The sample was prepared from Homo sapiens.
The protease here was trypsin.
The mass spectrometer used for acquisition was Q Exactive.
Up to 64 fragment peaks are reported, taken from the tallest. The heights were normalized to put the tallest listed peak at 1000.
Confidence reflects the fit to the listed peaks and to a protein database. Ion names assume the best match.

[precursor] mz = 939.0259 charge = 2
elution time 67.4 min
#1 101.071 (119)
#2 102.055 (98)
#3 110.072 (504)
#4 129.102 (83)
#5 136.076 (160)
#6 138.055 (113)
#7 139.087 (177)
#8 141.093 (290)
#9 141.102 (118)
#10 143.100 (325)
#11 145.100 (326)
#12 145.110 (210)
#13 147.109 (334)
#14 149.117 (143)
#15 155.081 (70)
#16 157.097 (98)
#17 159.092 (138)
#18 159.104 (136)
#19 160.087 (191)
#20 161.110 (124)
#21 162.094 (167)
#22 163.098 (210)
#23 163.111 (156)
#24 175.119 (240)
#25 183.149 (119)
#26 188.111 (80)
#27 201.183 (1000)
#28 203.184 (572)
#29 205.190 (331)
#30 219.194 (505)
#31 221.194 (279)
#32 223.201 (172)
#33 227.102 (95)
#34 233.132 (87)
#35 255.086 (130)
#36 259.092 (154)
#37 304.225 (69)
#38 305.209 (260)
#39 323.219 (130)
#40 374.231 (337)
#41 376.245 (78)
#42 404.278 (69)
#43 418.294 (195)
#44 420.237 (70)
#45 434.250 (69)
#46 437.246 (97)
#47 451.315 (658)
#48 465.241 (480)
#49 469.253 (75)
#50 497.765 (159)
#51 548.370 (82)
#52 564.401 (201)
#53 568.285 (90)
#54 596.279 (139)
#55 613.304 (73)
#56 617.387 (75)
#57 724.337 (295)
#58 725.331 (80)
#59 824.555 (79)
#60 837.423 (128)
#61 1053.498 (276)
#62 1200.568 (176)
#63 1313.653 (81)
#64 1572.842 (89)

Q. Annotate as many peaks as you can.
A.
ion	m/z
imm(Q)	101.071
cleaved tag	305.209
a1	437.246
y1	451.315
b1	465.241
y2	564.401
a2	568.285
b2	596.279
b3	724.337
y4	824.555
b4	837.423
b6	1053.498
b7	1200.568
b8	1313.653

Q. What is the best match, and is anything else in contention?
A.
#1 [iTRAQ8plex]-C[Carbamidomethyl]MQLTDFILK[iTRAQ8plex] - 99%

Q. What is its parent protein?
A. Large ribosomal subunit protein eL14 (RPL14, P50914), residues 54 to 63.

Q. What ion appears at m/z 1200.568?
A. The identity of the m/z 1200.568 peak is b7: the first 7 residues (CMQLTDF), charge 1+.

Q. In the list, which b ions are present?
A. b1, b2, b3, b4, b6, b7 and b8.